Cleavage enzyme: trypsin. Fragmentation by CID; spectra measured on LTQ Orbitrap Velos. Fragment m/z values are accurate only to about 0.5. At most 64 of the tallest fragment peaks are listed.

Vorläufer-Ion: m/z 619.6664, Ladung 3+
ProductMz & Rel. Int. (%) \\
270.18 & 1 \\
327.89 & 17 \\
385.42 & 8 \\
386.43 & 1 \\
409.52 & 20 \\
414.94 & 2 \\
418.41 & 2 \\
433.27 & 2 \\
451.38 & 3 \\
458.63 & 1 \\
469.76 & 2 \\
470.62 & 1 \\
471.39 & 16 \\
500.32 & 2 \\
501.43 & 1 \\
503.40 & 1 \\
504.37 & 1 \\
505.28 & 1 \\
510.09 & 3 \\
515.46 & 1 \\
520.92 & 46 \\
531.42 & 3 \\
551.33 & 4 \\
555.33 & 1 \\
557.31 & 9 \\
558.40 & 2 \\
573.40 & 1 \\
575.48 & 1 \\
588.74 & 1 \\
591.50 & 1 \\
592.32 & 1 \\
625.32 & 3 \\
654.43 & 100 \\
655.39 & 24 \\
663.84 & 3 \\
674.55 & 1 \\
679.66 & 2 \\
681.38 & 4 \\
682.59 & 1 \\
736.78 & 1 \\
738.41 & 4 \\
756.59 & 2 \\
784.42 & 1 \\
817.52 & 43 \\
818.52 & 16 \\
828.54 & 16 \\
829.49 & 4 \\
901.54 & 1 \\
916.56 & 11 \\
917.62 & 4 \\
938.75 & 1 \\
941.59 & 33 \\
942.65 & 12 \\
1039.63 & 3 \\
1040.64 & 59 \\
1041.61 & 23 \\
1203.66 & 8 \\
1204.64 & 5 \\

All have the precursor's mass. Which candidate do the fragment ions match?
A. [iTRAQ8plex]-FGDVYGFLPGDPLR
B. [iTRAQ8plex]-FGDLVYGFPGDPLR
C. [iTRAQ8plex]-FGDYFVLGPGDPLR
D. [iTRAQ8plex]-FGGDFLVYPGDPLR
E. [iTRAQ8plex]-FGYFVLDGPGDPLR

D, that is, [iTRAQ8plex]-FGGDFLVYPGDPLR. b and y ions matched: 7 for A, 7 for B, 7 for C, 17 for D and 8 for E.

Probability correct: 99%
Matched peaks: 654.43 (y6), 1040.64 (b7), 520.92 (b7²⁺), 817.52 (y7), 941.59 (b6), 655.39 (y6 isotope), 1041.61 (b7 isotope), 409.52 (y7²⁺), 327.89 (y6²⁺), 471.39 (b6²⁺), 828.54 (b5), 818.52 (y7 isotope), 942.65 (b6 isotope), 916.56 (y8), 557.31 (y5), 1203.66 (b8), 385.42 (y3), 1204.64 (b8 isotope), 829.49 (b5 isotope), 917.62 (y8 isotope), 681.38 (b4), 558.40 (y5 isotope), 386.43 (y3 isotope)